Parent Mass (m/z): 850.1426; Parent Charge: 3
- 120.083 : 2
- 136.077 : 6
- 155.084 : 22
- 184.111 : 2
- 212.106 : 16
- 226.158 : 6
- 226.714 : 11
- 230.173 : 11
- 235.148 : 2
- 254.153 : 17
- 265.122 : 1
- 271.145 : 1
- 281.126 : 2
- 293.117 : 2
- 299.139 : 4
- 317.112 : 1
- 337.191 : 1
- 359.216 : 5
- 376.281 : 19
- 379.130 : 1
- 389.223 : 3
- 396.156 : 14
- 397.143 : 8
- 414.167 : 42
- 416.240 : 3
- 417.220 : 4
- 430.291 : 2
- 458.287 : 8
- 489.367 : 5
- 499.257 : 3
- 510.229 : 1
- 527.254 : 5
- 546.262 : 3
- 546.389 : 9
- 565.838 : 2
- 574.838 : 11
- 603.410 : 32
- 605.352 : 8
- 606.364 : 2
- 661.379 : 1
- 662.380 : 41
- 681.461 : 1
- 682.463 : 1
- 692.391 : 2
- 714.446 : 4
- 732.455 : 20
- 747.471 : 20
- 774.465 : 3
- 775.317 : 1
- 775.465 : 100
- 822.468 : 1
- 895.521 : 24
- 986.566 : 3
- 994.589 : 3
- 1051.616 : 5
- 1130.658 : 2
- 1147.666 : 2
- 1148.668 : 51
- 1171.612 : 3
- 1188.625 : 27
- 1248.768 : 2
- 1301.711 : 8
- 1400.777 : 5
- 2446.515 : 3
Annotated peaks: y1 376.281, y2 489.367, y3 546.389, y4 603.410, y5 732.455, y6 895.521, y7 994.589, y8 1051.616, y9 1148.668, y9++ 574.838, b1 359.216, b2 458.287, b3 605.352, b4 662.380, b5 775.465, b7 986.566, b9 1188.625, b10 1301.711, b11 1400.777, y5-H2O 714.446, y9-H2O 1130.658, a2 430.291, a5 747.471, int. PG 155.084, int. PN-CO 184.111, int. PN 212.106, int. VPG 254.153, int. YE-CO 265.122, int. PNS-H2O 281.126, int. YE 293.117, int. PNS 299.139, int. NSD 317.112, int. PNSD 414.167, int. PGVY 417.220, int. PNSDL 527.254, int. PGVYE 546.262, immonium F 120.083, immonium Y 136.077, whole tag 230.173, b3 M+1 606.364
First choice: (+229.16)-EVFGLPNSDLVPGVYEGGLK(+229.16)
Probability correct: 90%
Molecular formula: C112[13C]8H188N24[15N]2O34; Calculated mass: 2547.3990 Da; Bond coverage: 17 of 19; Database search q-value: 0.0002

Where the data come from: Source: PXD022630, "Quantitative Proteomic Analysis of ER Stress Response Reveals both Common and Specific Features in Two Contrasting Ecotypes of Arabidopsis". Sample organism: Arabidopsis thaliana. Sample details: material: whole seedlings. The protease used was trypsin. Data were collected with HCD fragmentation on Q Exactive.